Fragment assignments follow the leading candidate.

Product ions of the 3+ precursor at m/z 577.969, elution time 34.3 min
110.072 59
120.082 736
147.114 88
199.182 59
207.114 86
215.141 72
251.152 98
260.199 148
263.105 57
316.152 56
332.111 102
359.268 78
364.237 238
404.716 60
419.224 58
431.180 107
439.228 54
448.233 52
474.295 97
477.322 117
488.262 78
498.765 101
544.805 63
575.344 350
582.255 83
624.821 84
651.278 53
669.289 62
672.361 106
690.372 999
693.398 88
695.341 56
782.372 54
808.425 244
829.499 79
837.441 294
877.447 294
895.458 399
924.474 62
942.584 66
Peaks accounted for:
| m/z | ion |
|---|---|
| 147.11 | y1 |
| 695.34 | y6 |
| 782.37 | y7 |
| 895.46 | y8 |
| 448.23 | y8++ |
| 419.22 | b7++ |
| 877.45 | y8-H2O |
| 439.23 | y8-H2O++ |
| 316.15 | internal VSE |
| 120.08 | F immonium |
Match: AVSERFFLSTATM(+57.02)SK (40%)

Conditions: Biological source: Sus scrofa domesticus. Experimental condition: strain: IPEC-J2; material: cells; genotype: overexpression of Flag-BIRC6-236aa; treatment: TGEV infection; dose: 1 MOI; time: 12 h after infection. Enzymatic digestion was performed using trypsin. Mass spectrometer Orbitrap Fusion Lumos, fragmentation HCD.